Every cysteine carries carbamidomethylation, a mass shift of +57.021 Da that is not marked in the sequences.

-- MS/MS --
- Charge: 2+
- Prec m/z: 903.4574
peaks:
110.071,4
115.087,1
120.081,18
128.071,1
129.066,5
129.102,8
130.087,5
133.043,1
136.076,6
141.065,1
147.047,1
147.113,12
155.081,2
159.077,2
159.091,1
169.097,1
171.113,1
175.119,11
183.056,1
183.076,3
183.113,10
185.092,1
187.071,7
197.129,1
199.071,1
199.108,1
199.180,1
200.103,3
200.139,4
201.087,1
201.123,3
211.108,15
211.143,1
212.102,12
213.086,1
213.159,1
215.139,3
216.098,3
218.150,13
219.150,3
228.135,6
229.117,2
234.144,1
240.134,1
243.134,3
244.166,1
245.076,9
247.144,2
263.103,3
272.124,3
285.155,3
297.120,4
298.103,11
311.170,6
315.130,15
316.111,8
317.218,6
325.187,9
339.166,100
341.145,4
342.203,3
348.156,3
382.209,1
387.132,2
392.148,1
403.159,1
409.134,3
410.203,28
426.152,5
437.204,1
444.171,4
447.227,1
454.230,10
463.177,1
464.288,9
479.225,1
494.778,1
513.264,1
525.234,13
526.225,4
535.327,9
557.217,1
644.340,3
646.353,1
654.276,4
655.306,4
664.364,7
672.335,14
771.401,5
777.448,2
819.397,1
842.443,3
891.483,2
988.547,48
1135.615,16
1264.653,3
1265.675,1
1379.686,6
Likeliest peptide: QVQADEFPNIEAFVAK
Match confidence: secure
Other candidates: n/a
PTMs: none
Chemical formula: C82H124N20O26
Precursor error: +0.4 ppm
Matched intensity: 75%
Observed mass: 1804.900 Da
Ion assignments:
m/z 147.113: y1
m/z 218.150: y2
m/z 317.218: y3
m/z 464.288: y4
m/z 535.327: y5
m/z 664.364: y6
m/z 777.448: y7
m/z 891.483: y8
m/z 988.547: y9
m/z 494.778: y9(2+)
m/z 1135.615: y10
m/z 1264.653: y11
m/z 1379.686: y12
m/z 228.135: b2
m/z 129.102: y1-H2O
m/z 130.087: y1-NH3
m/z 201.123: y2-NH3
m/z 646.353: y6-H2O
m/z 211.108: b2-NH3
m/z 339.166: b3-NH3
m/z 410.203: b4-NH3
m/z 525.234: b5-NH3
m/z 654.276: b6-NH3
m/z 200.139: a2
m/z 159.077: int AD-CO
m/z 171.113: int VA
m/z 183.076: int EA-H2O
m/z 187.071: int AD
m/z 200.103: int QA
m/z 201.087: int EA
m/z 212.102: int PN
m/z 215.139: int IE-CO
m/z 219.150: int FV-CO
m/z 243.134: int IE
m/z 245.076: int DE
m/z 247.144: int FV
m/z 315.130: int QAD
m/z 325.187: int PNI
m/z 348.156: int EAF
m/z 392.148: int DEF
m/z 444.171: int QADE
m/z 447.227: int EAFV
m/z 454.230: int PNIE
m/z 672.335: int PNIEAF
m/z 120.081: Imm-F

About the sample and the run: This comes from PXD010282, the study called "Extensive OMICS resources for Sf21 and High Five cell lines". The study covers Spodoptera frugiperda and Trichoplusia ni. Experimental condition: strain: Sf21; material: cells; extract: tryptic peptides, high pH reversed-phase prefractionated; method: MaxQuant Andromeda peak list, HCD FTMS. Enzymatic digestion was performed using trypsin. Fragments with a clear isotope pattern were recalculated as singly charged ions.